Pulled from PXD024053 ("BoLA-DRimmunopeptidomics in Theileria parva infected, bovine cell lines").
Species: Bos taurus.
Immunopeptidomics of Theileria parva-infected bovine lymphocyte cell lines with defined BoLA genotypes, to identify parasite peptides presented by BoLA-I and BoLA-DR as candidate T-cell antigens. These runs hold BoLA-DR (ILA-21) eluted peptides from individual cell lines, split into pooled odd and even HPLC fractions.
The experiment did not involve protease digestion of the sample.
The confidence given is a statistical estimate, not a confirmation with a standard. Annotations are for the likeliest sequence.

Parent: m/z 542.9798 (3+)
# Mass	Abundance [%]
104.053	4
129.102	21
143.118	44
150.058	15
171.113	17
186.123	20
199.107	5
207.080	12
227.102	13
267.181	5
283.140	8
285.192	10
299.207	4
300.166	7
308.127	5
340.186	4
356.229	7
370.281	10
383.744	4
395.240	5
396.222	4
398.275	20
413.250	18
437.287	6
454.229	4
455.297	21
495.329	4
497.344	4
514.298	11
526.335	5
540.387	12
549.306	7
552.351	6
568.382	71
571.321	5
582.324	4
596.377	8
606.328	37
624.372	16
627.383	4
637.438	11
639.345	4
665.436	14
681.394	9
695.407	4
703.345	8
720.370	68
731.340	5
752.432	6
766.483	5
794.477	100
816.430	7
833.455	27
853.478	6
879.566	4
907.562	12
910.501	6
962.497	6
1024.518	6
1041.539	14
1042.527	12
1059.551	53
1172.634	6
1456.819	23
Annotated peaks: immonium M = 104.053 | a2 = 143.118 | y1 = 150.058 | b2 = 171.113 | internal GK = 186.123 | internal PE-CO = 199.107 | y2 = 207.080 | internal PE = 227.102 | internal VGK = 285.192 | internal GKL = 299.207 | internal NGK = 300.166 | y3 = 308.127 | internal IPE = 340.186 | b4 = 356.229 | internal GKVI = 398.275 | internal LNGK = 413.250 | b5-H2O = 437.287 | internal PELN = 454.229 | b5 = 455.297 | a6 = 540.387 | y5 = 549.306 | b6 = 568.382 | y6 = 606.328 | a7 = 637.438 | internal PELNGK = 639.345 | b7 = 665.436 | y7-NH3 = 703.345 | y7 = 720.370 | a8 = 766.483 | b8 = 794.477 | y8-NH3 = 816.430 | y8 = 833.455 | a9 = 879.566 | b9 = 907.562 | y9 = 962.497 | y10-H2O = 1041.539 | y10-NH3 = 1042.527 | y10 = 1059.551 | y11 = 1172.634 | y14 = 1456.819
Putative IDs: {"AVGKVIPELNGKLTGM": "99%"}
Chemical formula: C72H127N19O21S
Cleavages seen: 12 of 15
Organism: Bos taurus
Precursor neutral mass: 1625.918 Da
Order taken from the database: A1-V2, G3-K4, K12-L13